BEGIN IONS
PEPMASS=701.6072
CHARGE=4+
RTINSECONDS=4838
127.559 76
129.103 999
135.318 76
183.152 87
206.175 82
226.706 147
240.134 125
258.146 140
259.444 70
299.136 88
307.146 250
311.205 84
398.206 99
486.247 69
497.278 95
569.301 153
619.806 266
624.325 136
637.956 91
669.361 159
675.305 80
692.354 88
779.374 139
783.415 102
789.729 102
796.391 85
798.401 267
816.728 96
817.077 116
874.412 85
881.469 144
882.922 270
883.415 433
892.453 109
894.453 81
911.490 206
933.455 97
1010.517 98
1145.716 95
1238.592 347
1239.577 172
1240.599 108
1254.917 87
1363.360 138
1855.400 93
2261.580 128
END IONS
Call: KLETNPDIKPSNVEPMEKEFGLC(cam)K
Est. probability: 0.90
Modified residues: carbamidomethylation on C23
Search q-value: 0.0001
From protein: Guanine nucleotide-binding protein-like 3 (GNL3, Q9BVP2)
Taxon: Homo sapiens
Precursor neutral mass: 2802.400 Da
Stretches of unproven order: L2-D7, P10-N12, V13-E14, P15-M16, K18-E19, F20-L22, C23-K24
Fragment ions: y1-H2O = 129.10 | internal-EK-H2O = 240.13 | internal-EK = 258.15 | internal-PSN = 299.14 | y2 = 307.15 | internal-PSNV = 398.21 | b5-NH3 = 569.30 | y10++ = 619.81 | y5 = 624.33 | b12++ = 669.36 | y11-H2O++ = 675.31 | b14++ = 783.42 | b7 = 798.40 | y15-NH3++ = 874.41 | y7 = 881.47 | y15++ = 882.92 | y23+++ = 892.45 | b8-NH3 = 894.45 | b8 = 911.49 | y8 = 1010.52 | y10 = 1238.59

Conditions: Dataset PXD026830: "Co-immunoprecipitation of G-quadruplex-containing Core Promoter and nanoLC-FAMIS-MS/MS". Sample: Homo sapiens. Experimental condition: strain: HEK293T; material: nuclear extract; extract: pull-down with biotinylated G4-containing core promoter DNA; treatment: vehicle (DMSO). The digesting enzyme was trypsin. Spectra were recorded on Orbitrap Exploris 480 using HCD fragmentation.